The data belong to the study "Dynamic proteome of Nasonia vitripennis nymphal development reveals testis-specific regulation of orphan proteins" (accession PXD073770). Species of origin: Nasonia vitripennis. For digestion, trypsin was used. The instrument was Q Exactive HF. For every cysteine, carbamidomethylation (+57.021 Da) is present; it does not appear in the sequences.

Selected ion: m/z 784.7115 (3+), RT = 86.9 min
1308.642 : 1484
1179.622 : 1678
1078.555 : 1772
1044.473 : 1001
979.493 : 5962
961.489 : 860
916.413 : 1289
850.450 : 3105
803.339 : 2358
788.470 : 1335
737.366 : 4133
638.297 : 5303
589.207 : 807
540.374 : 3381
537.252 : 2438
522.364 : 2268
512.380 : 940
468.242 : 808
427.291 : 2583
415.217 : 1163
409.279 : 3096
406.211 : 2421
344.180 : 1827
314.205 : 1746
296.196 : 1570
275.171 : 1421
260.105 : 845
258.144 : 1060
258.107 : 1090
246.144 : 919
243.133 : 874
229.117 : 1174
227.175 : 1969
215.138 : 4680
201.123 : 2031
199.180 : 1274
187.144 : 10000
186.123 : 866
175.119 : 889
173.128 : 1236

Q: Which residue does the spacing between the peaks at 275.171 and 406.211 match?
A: The match is methionine (M): gap 131.040, residue mass 131.040.

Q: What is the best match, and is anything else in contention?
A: TIEAADSDIQETVELVTMMQK, 99%

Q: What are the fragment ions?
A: 275.171 is y2, 406.211 is y3, 537.252 is y4, 638.297 is y5, 737.366 is y6, 850.450 is y7, 979.493 is y8, 1078.555 is y9, 1308.642 is y11, 215.138 is b2, 344.180 is b3, 415.217 is b4, 803.339 is b8, 1044.473 is b10, 258.144 is y2-NH3, 961.489 is y8-H2O, 468.242 is b5-H2O, 187.144 is a2, 173.128 is internal-TV-CO, 201.123 is internal-TV, 229.117 is internal-DI, 243.133 is internal-IE, 258.107 is internal-QE, 260.105 is internal-MQ, 296.196 is internal-LVT-H2O, 314.205 is internal-LVT